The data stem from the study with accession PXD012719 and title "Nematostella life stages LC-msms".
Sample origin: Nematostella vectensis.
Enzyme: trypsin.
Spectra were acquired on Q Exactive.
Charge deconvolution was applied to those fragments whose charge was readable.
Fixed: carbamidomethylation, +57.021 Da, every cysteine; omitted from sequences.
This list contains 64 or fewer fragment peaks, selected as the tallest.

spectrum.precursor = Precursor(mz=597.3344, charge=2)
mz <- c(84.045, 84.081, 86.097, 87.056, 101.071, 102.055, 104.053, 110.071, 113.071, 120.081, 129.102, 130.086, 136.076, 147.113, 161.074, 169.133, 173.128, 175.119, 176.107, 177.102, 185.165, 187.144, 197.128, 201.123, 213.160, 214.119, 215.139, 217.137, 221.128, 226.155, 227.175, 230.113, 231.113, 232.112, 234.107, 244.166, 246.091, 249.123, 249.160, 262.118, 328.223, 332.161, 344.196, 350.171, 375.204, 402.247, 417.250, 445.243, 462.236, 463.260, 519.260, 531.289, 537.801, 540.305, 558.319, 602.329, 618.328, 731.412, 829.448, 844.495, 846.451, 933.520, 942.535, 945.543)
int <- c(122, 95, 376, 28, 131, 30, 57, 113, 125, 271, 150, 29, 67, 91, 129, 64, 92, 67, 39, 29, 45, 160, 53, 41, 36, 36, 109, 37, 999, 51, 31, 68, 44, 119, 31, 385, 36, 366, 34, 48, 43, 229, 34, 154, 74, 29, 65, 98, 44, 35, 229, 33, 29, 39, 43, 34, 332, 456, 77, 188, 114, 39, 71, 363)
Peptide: TFTIIVGSMPK
Certainty: 0.99
Molecular formula: C55H92N12O15S; Precursor mass error: +1.4 ppm; Share of listed intensity explained: 73%; Bond coverage: 9 of 10; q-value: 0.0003; Organism: Nematostella vectensis; Precursor neutral mass: 1192.654 Da
Assigned peaks:
K-17 immonium	84.081
L/I immonium	86.097
M immonium	104.053
F immonium	120.081
y1-18	129.102
y1-17	130.086
y1	147.113
int. IV-28	185.165
int. TI-28	187.144
int. TI-18	197.128
int. IV	213.160
int. TI	215.139
a2	221.128
y2-18	226.155
int. II	227.175
b2-18	231.113
y2	244.166
b2	249.123
int. TII	328.223
b3-18	332.161
b3	350.171
y3	375.204
b4-18	445.243
y4	462.236
b4	463.260
y5	519.260
y10-18^2+	537.801
y6	618.328
y7	731.412
y8	844.495
y9	945.543